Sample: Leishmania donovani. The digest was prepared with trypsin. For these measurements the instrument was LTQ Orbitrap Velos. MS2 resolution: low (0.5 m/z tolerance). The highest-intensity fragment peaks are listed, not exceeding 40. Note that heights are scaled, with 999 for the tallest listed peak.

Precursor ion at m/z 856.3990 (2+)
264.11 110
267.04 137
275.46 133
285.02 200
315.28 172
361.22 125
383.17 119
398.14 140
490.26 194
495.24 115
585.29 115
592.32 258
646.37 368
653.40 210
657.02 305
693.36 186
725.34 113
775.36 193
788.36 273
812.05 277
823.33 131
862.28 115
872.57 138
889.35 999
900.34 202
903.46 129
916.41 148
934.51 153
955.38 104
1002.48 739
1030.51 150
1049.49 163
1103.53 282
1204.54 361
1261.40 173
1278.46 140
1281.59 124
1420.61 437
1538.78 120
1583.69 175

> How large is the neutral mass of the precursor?
1710.783 Da, which is the difference m/z − 1.00728 multiplied by 2.

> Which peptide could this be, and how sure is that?
* QYSETTINEFTIEH (99%)

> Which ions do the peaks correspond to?
264.11 a2; 267.04 y2-H2O; 285.02 y2; 361.22 b3-H2O; 398.14 y3; 490.26 b4-H2O; 592.32 b5-NH3; 646.37 y5; 693.36 b6-NH3; 775.36 y6; 823.33 b7; 889.35 y7; 1002.48 y8; 1049.49 b9-NH3; 1103.53 y9; 1204.54 y10; 1420.61 y12; 1583.69 y13

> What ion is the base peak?
At m/z 889.35 the ion is y7, which denotes the last 7 residues (NEFTIEH), charge 1+.

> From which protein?
Aldose 1-epimerase family protein (CGC21_6035, E9BRX5), residues 358 to 371; it is shared, with other genes numbering 3.

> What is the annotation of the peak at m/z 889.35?
m/z 889.35 is assigned as y7, that is, the last 7 residues (NEFTIEH), charge 1+.

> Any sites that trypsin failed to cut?
None were missed.